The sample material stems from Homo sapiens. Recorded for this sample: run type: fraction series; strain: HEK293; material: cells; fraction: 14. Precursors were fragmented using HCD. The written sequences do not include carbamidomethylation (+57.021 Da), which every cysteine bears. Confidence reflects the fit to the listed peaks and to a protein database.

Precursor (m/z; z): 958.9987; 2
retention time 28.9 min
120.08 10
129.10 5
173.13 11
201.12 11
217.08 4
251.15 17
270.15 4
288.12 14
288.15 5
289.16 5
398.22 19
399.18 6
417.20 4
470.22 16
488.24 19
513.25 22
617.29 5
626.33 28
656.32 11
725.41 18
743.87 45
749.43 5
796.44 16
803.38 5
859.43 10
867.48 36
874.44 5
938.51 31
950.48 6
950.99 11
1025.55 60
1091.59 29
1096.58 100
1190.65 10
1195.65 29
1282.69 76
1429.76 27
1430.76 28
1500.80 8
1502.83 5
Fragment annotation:
120.08 → imm F
173.13 → a2+
201.12 → b2+
217.08 → internal SE
270.15 → b3-H2O+
288.12 → internal SEA
288.15 → b3+
289.16 → y2+
399.18 → b4-H2O+
417.20 → b4+
470.22 → b5-H2O+
488.24 → b5+
513.25 → y4+
617.29 → b6-H2O+
626.33 → y5+
725.41 → y6+
796.44 → y7+
803.38 → b8-H2O+
867.48 → y8+
874.44 → b9-H2O+
938.51 → y9+
950.48 → parent-NH3++
1025.55 → y10+
1096.58 → y11+
1195.65 → y12+
1282.69 → y13+
1429.76 → y14+
1430.76 → y14+ 13C
1500.80 → y15+
Hits:
1. SLSEAFSVASAAAVLSHNR 99%
Matched intensity: 79% | Backbone bonds with an ion: 15 of 18 | From protein: Dolichyl-diphosphooligosaccharide--protein glycosyltransferase subunit 2 (RPN2, P04844) | Measured neutral mass: 1915.983 Da | Stretches of unproven order: S1-L2, S16-H17, N18-R19